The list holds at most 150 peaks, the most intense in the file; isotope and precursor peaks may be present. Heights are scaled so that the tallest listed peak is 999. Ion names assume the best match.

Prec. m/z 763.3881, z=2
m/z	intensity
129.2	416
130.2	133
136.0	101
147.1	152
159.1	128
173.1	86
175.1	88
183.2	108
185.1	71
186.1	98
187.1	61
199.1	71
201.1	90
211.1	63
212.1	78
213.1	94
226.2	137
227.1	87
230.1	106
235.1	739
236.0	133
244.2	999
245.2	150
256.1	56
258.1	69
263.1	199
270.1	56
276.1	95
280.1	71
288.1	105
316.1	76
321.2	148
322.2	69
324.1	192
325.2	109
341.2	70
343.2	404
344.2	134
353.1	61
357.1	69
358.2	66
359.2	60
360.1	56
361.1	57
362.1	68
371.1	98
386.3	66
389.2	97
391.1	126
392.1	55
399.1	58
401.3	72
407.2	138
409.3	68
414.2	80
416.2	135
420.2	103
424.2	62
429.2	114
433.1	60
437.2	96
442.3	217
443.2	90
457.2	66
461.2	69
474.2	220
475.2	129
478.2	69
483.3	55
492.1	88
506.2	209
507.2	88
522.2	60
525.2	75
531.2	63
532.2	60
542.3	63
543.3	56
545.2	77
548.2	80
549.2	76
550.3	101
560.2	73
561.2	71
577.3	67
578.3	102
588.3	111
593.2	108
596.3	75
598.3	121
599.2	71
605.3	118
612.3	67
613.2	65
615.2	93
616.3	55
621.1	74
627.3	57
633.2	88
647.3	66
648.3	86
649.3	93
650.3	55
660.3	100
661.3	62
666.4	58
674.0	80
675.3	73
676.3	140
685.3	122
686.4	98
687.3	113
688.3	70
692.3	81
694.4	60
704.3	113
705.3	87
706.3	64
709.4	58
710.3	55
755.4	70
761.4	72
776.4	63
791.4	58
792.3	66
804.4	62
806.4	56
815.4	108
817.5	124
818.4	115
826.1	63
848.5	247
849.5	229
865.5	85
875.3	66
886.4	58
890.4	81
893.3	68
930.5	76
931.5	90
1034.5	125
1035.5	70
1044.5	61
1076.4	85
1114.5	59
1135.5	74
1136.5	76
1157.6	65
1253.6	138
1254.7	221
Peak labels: 147.1 y1, 244.2 y2, 343.2 y3, 442.3 y4, 598.3 y6, 685.3 y7, 848.5 y8, 1034.5 y9, 1135.5 y10, 263.1 b2, 391.1 b3, 492.1 b4, 129.2 y1-H2O, 226.2 y2-H2O, 474.2 b4-H2O, 660.3 b5-H2O, 235.1 a2, 136.0 imm. Y, 159.1 imm. W, 443.2 y4 iso1, 1035.5 y9 iso1
Sequences that fit: {"DFQTWYSGVVVPK": 0.99}
Calculated monoisotopic mass: 1524.7613 Da | Precursor mass error: +0.2 ppm | Bond coverage: 10 of 12 | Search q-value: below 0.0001 | From protein: Uncharacterized protein (Tery_2876, Q110M5) | Position in protein: 29-41 | Measured neutral mass: 1524.762 Da | Order taken from the database: D1-F2, G8-V9

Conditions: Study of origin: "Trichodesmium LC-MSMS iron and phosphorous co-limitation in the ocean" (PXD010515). The specimen is from Trichodesmium erythraeum IMS101. Experimental condition: strain: IMS101. The peptides result from digestion with trypsin. Instrument | Orbitrap Fusion. Low-resolution MS/MS; allow 0.5 m/z on fragment masses.